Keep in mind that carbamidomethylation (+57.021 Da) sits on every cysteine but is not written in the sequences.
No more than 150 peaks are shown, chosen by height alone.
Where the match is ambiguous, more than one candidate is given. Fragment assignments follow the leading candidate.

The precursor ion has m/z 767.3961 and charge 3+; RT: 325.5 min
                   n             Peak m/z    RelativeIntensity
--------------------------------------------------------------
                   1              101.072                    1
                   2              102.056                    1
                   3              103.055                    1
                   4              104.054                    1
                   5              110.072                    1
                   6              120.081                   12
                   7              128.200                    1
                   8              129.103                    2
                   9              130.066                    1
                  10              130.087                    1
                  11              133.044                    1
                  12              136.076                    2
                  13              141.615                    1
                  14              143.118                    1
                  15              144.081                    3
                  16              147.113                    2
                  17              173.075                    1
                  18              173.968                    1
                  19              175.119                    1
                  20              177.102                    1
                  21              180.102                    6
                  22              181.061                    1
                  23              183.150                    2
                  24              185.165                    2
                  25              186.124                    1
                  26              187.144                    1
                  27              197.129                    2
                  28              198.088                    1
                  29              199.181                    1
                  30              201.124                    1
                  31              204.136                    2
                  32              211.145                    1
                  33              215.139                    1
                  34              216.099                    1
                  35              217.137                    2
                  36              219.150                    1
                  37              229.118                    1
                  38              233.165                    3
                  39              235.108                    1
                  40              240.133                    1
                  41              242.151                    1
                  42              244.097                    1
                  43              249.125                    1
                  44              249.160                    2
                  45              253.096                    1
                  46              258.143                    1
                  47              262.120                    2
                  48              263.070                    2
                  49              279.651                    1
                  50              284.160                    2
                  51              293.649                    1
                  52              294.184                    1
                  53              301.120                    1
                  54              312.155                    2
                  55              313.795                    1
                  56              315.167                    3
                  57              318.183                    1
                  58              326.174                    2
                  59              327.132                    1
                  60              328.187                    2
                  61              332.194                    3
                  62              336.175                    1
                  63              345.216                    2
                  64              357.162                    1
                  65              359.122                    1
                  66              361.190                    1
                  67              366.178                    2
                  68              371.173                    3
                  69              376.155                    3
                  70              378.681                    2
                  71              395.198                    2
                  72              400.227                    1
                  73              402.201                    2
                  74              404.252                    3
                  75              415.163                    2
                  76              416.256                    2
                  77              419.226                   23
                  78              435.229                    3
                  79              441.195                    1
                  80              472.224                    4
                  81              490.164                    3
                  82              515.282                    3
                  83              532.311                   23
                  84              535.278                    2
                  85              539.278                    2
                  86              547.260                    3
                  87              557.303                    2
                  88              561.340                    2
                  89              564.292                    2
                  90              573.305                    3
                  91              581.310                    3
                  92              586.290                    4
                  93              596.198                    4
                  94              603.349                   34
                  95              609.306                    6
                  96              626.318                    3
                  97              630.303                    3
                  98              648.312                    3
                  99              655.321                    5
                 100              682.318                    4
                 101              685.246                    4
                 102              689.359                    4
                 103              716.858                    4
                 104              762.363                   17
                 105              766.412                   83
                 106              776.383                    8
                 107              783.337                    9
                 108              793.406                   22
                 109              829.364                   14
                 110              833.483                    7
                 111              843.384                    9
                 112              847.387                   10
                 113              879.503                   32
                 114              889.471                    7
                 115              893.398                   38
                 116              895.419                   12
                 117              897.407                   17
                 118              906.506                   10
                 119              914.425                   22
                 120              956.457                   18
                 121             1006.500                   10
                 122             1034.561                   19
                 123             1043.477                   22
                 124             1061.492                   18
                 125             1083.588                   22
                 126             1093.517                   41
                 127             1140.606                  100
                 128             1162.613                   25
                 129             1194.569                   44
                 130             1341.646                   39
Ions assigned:
147.113 y1
204.136 y2
332.194 y3
419.226 y4
532.311 y5
603.349 y6
879.503 y8
1083.588 y10
1140.606 y11
328.187 b3
843.384 b9
914.425 b10
1061.492 b11
129.103 y1-H2O
130.087 y1-NH3
186.124 y2-H2O
315.167 y3-NH3
402.201 y4-NH3
515.282 y5-NH3
258.143 y5-NH3^2
897.407 b10-NH3
1043.477 b11-H2O
185.165 a2
198.088 internal TN-H2O
201.124 internal LS
216.099 internal TN
235.108 internal YA
262.120 internal GGF
318.183 internal AFV
361.190 internal FVGG
101.072 Imm-Q
120.081 Imm-F
136.076 Imm-Y
Best candidate: IVDTNGAGDAFVGGFLYALSQGK (99%)
Mods: none

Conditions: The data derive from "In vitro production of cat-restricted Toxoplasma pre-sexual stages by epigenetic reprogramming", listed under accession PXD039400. Species listed for the study: Homo sapiens and Toxoplasma gondii RH. Recorded for this sample: strain: RH AP2XII-1 mAID / AP2XI-2 mAID; material: infected human foreskin fibroblast cells; genotype: AP2XII-1 and AP2XI-2 conditional double knockdown (auxin-inducible degron); treatment: indole-3-acetic acid (AP2 depletion); time: 48 h; medium: DMEM with 10% fetal bovine serum. Proteolysis was carried out with trypsin. The instrument was Q Exactive HF.